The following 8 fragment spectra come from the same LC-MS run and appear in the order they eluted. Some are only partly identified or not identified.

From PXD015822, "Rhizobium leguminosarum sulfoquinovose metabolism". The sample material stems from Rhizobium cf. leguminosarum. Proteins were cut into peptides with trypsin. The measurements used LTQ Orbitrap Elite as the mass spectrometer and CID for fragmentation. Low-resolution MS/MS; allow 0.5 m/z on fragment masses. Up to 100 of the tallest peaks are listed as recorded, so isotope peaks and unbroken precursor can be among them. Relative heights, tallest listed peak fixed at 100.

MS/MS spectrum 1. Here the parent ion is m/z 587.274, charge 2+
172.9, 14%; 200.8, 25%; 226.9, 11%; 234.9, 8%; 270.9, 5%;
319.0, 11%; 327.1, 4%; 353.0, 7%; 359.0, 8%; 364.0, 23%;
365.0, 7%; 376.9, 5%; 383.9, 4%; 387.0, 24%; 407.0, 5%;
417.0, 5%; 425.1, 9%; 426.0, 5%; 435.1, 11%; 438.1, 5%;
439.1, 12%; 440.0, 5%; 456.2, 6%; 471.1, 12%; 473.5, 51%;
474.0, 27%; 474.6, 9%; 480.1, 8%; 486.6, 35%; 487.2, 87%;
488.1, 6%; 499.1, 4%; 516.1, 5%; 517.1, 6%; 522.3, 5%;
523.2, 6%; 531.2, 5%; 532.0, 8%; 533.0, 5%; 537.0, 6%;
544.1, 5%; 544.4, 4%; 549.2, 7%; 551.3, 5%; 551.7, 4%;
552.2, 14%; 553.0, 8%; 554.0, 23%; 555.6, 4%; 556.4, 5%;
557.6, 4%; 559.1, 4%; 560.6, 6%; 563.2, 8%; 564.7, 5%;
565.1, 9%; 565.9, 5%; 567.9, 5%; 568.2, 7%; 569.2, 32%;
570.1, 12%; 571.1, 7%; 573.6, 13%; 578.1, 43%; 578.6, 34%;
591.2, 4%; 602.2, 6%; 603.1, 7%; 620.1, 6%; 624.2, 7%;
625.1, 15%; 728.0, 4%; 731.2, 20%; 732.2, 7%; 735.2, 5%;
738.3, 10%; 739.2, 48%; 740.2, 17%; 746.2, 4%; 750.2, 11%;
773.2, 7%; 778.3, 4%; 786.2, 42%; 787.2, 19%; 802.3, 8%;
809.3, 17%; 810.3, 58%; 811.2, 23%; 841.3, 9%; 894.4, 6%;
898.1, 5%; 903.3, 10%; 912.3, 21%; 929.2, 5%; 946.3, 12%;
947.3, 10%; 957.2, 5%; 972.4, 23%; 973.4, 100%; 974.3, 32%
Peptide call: SLYANADYQ[Deamidated]K
Assignment confidence: high, 98%
Close rivals: none found
Chemical formula: C52H76N12O19
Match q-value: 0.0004
Order taken from the database: S1-L2, Q9-K10
Marked peaks: y3 439.1, y4 554.0, y5 625.1, y6 739.2, y7 810.3, y8 973.4, y8^2+ 487.2, b2 200.8, b3 364.0, b4 435.1, b5 549.2, b6 620.1, b7 735.2, b8 898.1, y4-NH3 537.0, b4-H2O 417.0, b5-H2O 531.2, b5-NH3 532.0, b6-H2O 602.2, b6-NH3 603.1, a2 172.9, a4 407.0, precursor-H2O^2+ 578.1, b3 M+1 365.0, y3 M+1 440.0, y6 M+1 740.2, y7 M+1 811.2, y8 M+1 974.3

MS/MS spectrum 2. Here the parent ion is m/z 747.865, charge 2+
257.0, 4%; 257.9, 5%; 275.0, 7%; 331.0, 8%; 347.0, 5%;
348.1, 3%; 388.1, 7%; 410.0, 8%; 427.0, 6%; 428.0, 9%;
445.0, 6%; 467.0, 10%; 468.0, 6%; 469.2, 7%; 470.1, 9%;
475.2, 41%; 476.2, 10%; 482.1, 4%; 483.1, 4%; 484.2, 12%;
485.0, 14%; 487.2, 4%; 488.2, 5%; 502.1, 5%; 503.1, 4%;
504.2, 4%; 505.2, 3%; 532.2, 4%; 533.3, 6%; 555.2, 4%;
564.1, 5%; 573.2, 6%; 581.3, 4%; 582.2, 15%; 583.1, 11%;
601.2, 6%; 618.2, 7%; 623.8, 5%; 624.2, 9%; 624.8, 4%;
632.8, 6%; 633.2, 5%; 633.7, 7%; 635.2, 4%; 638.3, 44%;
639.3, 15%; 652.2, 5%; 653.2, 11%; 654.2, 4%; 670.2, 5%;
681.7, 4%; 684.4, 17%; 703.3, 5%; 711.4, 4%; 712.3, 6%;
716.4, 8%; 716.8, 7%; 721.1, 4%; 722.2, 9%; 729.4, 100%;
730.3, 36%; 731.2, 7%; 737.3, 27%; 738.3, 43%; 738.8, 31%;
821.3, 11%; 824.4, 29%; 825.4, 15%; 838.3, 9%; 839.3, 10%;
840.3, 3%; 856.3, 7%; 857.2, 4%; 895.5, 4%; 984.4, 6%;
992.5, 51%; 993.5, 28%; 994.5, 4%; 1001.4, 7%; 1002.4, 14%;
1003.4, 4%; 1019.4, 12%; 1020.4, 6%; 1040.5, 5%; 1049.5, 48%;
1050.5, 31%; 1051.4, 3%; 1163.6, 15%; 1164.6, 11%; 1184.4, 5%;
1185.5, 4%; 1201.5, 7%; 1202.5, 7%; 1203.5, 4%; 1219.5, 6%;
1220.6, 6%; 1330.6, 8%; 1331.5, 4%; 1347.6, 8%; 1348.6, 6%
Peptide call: GGDTNGPASVYSIQK at M+1
Assignment confidence: high, 99%
Close rivals: none found
Chemical formula: C63H100N18O24
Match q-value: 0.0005
Order taken from the database: G1-D3, S12-I13
Marked peaks: y4 475.2, y5 638.3, y6 737.3, y7 824.4, y8 895.5, y9 992.5, y10 1049.5, y11 1163.6, y12^2+ 632.8, b4 331.0, b5 445.0, b6 502.1, b8 670.2, b10 856.3, b11 1019.4, b13 1219.5, b14 1347.6, b5-H2O 427.0, b5-NH3 428.0, b6-H2O 484.2, b6-NH3 485.0, b7-NH3 582.2, b8-H2O 652.2, b8-NH3 653.2, b10-H2O 838.3, b10-NH3 839.3, b11-H2O 1001.4, b11-NH3 1002.4, b13-H2O 1201.5, b13-NH3 1202.5, b14-NH3 1330.6, precursor-H2O^2+ 738.3, y4 M+1 476.2, y5 M+1 639.3, b8-NH3 M+1 654.2, y7 M+1 825.4, b10-NH3 M+1 840.3, b10 M+1 857.2, y9 M+1 993.5, b11-NH3 M+1 1003.4, b11 M+1 1020.4, y10 M+1 1050.5, y11 M+1 1164.6, b13-NH3 M+1 1203.5, b13 M+1 1220.6, b14-NH3 M+1 1331.5, b14 M+1 1348.6

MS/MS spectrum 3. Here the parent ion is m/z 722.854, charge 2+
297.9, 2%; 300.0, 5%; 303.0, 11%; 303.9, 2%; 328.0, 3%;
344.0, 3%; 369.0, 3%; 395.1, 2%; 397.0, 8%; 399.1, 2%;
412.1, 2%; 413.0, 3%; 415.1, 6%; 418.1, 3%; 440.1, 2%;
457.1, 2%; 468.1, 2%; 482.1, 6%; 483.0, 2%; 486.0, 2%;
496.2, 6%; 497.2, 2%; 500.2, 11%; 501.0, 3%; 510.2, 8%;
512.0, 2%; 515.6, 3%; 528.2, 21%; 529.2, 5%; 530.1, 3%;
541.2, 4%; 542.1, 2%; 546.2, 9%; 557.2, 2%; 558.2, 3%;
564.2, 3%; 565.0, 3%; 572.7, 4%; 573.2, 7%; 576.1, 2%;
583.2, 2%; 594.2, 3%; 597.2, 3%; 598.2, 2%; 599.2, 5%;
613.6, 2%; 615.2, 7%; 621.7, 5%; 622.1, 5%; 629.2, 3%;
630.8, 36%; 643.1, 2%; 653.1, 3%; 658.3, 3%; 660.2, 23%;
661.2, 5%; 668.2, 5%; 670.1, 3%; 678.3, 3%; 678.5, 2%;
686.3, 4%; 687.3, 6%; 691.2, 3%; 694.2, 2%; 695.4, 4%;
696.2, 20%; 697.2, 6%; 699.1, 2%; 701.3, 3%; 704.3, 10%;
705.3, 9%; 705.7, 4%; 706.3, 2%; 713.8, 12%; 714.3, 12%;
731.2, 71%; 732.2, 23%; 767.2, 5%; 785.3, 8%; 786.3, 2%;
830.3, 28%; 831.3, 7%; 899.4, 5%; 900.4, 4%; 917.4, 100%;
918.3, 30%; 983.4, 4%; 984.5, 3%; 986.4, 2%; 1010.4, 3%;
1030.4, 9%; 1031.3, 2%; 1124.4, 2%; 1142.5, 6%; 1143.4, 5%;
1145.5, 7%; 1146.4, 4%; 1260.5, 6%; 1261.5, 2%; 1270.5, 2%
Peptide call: ALDN[Deamidated]LSVANQDQR
Assignment confidence: high, 99%
Close rivals: none found
Chemical formula: C58H97N19O24
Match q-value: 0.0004
Order taken from the database: A1-L2
Marked peaks: y2 303.0, y3 418.1, y4 546.2, y5 660.2, y6 731.2, y7 830.3, y8 917.4, y9 1030.4, y10 1145.5, y11 1260.5, y11^2+ 630.8, b3 300.0, b4 415.1, b5 528.2, b6 615.2, b8 785.3, b11 1142.5, b12 1270.5, b4-H2O 397.0, b5-H2O 510.2, b6-H2O 597.2, b7-H2O 696.2, b8-H2O 767.2, b10-NH3 1010.4, b11-H2O 1124.4, a5 500.2, precursor-H2O^2+ 713.8, y5 M+1 661.2, y6 M+1 732.2, b8 M+1 786.3, y7 M+1 831.3, y8 M+1 918.3, y9 M+1 1031.3, b11 M+1 1143.4, y10 M+1 1146.4, y11 M+1 1261.5

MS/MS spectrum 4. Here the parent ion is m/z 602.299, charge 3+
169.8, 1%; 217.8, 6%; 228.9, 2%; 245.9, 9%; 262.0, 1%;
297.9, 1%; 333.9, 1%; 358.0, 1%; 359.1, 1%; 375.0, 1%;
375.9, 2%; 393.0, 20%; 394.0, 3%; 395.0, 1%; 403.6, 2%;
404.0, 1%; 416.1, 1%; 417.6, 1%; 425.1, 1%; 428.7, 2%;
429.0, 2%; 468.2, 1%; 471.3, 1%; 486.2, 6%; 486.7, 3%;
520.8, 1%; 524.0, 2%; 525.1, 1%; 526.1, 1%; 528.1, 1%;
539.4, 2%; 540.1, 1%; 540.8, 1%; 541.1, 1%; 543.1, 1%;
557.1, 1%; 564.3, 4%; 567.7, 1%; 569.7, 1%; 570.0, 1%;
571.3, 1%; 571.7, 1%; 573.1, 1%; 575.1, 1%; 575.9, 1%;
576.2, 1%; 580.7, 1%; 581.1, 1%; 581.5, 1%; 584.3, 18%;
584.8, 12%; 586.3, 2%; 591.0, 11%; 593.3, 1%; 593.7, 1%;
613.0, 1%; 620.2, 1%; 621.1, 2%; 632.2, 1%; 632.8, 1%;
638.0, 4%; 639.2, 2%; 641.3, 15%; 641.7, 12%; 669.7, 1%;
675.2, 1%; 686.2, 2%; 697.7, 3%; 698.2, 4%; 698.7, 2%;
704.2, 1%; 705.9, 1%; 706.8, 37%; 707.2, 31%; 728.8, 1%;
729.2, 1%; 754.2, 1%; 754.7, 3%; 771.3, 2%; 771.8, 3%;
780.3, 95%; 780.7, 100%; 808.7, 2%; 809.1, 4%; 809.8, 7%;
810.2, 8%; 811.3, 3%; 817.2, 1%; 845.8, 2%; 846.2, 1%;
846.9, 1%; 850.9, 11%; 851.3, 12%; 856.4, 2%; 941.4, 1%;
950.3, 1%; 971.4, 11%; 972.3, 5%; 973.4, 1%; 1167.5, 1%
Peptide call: NMFMNPVN[Deamidated]GLFAHLAK
Assignment confidence: high, 98%
Close rivals: none found
Chemical formula: C82H125N21O21S2
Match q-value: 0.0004
Order taken from the database: N1-M2, P6-V7, G9-L10, F11-K16
Marked peaks: y6 686.2, y8 856.4, y8^2+ 428.7, y9 971.4, y9^2+ 486.2, y11^2+ 584.3, y12^2+ 641.3, y13^2+ 706.8, y14^2+ 780.7, b2 245.9, b3 393.0, b5 638.0, y13-H2O^2+ 697.7, b2-NH3 228.9, b3 M+1 394.0, b5 M+1 639.2, y9 M+1 972.3

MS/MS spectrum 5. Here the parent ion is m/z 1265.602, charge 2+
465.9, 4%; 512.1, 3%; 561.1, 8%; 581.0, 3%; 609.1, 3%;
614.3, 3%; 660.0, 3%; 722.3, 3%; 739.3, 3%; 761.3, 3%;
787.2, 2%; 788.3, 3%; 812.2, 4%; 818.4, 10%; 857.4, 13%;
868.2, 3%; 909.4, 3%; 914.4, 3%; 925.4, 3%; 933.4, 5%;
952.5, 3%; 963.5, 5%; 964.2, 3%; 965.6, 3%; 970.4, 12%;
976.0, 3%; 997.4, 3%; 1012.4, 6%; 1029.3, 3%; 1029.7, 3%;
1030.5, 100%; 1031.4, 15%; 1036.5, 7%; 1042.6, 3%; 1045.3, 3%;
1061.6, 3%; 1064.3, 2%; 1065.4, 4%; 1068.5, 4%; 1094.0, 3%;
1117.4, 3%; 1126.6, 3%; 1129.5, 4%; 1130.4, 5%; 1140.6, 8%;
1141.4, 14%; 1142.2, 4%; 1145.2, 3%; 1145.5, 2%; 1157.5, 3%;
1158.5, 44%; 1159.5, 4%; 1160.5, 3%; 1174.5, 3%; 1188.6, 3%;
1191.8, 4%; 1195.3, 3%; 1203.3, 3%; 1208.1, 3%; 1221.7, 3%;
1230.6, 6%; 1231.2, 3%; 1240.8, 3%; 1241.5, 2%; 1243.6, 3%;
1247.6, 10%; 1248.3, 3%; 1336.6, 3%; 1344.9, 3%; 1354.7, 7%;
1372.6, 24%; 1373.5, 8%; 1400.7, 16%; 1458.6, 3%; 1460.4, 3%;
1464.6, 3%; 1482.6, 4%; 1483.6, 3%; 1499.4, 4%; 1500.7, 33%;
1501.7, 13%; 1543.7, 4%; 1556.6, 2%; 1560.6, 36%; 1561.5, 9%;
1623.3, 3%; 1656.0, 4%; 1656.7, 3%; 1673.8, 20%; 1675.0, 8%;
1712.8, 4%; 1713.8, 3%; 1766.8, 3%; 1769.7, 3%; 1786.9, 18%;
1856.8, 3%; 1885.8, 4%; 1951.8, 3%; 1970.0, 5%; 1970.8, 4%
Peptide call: DVEN[Deamidated]GEVIIC[Carbamidomethyl]EIQPDGSISIDAR
Assignment confidence: fairly high, 95%
Close rivals: none found
Chemical formula: C105H172N28O42S
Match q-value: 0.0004
Order taken from the database: D1-E6, E11-I12, S19-R23
Marked peaks: y5 561.1, y7 761.3, y8 818.4, y9 933.4, y10 1030.5, y11 1158.5, y13 1400.7, y14 1560.6, y15 1673.8, y16 1786.9, y17 1885.8, b8 857.4, b9 970.4, b10 1130.4, b12 1372.6, b13 1500.7, b15 1712.8, b17 1856.8, b18 1970.0, y11-H2O 1140.6, y11-NH3 1141.4, y14-NH3 1543.7, b9-H2O 952.5, b11-H2O 1241.5, b12-H2O 1354.7, b13-H2O 1482.6, b18-H2O 1951.8, y10 M+1 1031.4, y11 M+1 1159.5, b12 M+1 1373.5, b13 M+1 1501.7, y14 M+1 1561.5, y15 M+1 1675.0, b15 M+1 1713.8, b18 M+1 1970.8

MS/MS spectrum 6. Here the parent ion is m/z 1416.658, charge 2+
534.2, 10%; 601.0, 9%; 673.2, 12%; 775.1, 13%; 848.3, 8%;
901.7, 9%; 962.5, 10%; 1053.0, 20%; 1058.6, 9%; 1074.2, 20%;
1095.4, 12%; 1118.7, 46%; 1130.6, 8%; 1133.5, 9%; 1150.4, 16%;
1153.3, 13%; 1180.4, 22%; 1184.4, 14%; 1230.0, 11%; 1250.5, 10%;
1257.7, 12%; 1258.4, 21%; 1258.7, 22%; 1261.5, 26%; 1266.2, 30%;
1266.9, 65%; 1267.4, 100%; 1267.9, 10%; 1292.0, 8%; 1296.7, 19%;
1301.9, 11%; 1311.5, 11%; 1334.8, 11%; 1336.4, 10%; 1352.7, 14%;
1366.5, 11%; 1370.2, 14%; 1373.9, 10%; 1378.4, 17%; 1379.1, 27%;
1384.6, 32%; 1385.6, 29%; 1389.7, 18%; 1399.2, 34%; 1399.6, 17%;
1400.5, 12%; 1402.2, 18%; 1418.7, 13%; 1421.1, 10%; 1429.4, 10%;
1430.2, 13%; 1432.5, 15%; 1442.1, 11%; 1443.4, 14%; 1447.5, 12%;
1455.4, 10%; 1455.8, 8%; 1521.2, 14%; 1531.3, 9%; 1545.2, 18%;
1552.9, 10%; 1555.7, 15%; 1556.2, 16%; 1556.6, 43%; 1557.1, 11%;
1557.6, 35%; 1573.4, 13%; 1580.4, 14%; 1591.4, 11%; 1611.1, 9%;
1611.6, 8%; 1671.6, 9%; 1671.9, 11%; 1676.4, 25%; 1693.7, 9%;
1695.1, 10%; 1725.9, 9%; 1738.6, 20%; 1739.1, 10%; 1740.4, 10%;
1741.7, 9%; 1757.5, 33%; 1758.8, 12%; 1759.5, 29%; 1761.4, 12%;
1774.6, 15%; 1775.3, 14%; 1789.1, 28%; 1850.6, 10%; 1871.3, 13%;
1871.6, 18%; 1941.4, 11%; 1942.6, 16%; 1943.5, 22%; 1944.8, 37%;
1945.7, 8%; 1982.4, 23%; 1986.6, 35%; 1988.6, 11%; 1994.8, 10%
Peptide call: LWPISYEGQSDTAC[Carbamidomethyl]FDN[Deamidated]ALEFLVR
Assignment confidence: low, 40%
Close rivals: none found
Marked peaks: y4 534.2, y11 1384.6, y12 1455.4, y13 1556.6, y14 1671.6, y17 1943.5, y19^2+ 1118.7, y22^2+ 1267.4, b9 1074.2, b11-H2O 1258.4, b14-NH3 1591.4, b15-NH3 1738.6, y11 M+1 1385.6

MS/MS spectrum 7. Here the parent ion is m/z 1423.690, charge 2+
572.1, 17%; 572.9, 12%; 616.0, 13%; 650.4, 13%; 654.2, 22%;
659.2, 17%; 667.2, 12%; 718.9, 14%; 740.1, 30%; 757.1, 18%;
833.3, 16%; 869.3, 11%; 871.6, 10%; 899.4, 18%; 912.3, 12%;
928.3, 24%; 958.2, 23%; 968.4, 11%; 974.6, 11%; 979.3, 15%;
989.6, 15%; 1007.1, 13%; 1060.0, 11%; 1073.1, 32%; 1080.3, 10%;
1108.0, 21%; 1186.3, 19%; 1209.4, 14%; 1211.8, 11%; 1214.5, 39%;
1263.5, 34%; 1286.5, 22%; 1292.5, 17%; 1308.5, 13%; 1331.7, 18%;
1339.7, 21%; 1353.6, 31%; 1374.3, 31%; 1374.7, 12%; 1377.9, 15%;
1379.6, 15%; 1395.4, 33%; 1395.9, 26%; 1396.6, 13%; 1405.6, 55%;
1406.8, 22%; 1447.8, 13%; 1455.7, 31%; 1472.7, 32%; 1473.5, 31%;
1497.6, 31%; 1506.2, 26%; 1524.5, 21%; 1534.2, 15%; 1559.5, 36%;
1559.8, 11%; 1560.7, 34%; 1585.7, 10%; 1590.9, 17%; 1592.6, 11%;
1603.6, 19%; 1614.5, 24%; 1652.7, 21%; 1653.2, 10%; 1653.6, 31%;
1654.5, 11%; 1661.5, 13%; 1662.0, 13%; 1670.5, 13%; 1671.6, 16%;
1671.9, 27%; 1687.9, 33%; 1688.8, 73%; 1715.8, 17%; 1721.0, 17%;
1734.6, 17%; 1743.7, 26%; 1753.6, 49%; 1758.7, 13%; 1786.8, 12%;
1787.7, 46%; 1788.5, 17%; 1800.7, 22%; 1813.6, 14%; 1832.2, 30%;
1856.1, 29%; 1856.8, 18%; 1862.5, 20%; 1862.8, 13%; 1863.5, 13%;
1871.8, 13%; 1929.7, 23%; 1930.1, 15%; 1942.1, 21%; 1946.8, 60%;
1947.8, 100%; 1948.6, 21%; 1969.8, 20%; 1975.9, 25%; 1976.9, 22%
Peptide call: SALELSGAAVC[Carbamidomethyl]VQSGTTTELN[Deamidated]LADYFK
Assignment confidence: low, 55%
Close rivals: none found
Marked peaks: y4 572.1, y10 1214.5, y14 1560.7, y15 1688.8, y16 1787.7, y17 1947.8, y17^2+ 974.6, b10 899.4, b13 1286.5, b19 1862.8, b20 1975.9, b18-H2O 1715.8, b20 M+1 1976.9

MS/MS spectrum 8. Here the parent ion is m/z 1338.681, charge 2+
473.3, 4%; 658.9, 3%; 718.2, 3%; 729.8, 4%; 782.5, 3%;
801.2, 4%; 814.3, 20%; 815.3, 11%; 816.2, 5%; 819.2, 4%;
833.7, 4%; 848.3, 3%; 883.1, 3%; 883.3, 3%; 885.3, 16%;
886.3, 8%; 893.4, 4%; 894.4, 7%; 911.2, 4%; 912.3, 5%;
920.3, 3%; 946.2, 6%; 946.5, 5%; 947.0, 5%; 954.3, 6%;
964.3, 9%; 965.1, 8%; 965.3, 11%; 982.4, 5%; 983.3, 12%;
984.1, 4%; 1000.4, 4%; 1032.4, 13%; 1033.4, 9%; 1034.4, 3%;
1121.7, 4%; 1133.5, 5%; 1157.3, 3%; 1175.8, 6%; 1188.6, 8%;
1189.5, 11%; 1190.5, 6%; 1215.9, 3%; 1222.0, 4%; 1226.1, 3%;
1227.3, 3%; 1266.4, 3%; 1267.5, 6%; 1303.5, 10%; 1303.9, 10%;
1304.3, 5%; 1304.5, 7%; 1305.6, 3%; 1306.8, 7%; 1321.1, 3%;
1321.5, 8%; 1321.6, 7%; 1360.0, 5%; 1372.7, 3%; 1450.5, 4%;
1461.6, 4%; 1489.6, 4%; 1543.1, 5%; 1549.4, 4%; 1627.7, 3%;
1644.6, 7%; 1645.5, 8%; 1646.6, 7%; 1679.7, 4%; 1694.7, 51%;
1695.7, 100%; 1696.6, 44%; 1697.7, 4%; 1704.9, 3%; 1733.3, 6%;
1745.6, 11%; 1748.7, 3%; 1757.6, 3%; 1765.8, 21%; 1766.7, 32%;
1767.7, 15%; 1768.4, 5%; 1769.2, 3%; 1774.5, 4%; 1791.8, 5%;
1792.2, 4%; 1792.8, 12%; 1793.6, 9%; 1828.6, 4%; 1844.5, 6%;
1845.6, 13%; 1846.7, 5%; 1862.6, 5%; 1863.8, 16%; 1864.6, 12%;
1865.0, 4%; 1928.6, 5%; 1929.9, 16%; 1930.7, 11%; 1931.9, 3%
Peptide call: VIDFTTAYAPFFN[Deamidated]GVFAPADLSIAK
Assignment confidence: fairly high, 85%
Close rivals: none found
Chemical formula: C129H186N26O36
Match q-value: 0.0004
Order taken from the database: V1-T6, A7-Y8, P10-F12, G14-V15, P18-K25
Marked peaks: y8 814.3, y9 885.3, y10 1032.4, y12 1188.6, y13 1303.5, y16 1694.7, y17 1765.8, y19^2+ 1000.4, b8 911.2, b9 982.4, b15 1644.6, b17 1862.6, y17-NH3 1748.7, b8-H2O 893.4, b9-H2O 964.3, b15-NH3 1627.7, b17-NH3 1845.6, a9 954.3, b9-NH3 or y18^2+ 965.3, y8 M+1 815.3, y9 M+1 886.3, y10 M+1 1033.4, b15 M+1 1645.5, b17-NH3 M+1 1846.7